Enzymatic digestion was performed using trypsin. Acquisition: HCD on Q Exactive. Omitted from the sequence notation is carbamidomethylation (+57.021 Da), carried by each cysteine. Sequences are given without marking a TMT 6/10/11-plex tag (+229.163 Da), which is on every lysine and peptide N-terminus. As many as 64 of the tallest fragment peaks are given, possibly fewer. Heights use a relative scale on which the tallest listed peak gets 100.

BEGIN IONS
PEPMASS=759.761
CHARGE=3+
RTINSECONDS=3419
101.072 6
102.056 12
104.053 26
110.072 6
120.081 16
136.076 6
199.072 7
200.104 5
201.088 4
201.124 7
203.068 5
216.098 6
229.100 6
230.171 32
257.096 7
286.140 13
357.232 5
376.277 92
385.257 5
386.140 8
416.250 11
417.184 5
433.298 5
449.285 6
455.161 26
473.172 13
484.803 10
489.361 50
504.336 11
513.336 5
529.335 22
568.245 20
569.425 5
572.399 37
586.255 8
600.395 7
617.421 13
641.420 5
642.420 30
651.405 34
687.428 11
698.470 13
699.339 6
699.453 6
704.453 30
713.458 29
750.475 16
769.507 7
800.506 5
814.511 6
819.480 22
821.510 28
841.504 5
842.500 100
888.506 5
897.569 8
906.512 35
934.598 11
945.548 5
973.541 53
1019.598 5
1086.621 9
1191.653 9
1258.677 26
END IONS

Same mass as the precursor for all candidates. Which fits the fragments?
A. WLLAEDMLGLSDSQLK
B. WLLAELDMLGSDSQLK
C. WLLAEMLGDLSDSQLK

(C)

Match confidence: 0.99
Interpreted peaks: [(101.07, "immonium Q"), (102.06, "immonium E"), (104.05, "immonium M"), (201.09, "internal AE"), (201.12, "internal LS"), (203.07, "internal SD"), (216.10, "internal SQ"), (230.17, "cleaved tag"), (286.14, "internal LGD"), (376.28, "y1"), (416.25, "b1"), (417.18, "internal MLGD"), (489.36, "y2"), (529.34, "b2"), (600.40, "y3-NH3"), (617.42, "y3"), (642.42, "b3"), (687.43, "y4-NH3"), (704.45, "y4"), (713.46, "b4"), (814.51, "a5"), (819.48, "y5"), (842.50, "b5"), (888.51, "y6-H2O"), (906.51, "y6"), (945.55, "a6"), (973.54, "b6"), (1019.60, "y7"), (1086.62, "b7"), (1191.65, "y9"), (1258.68, "b9")]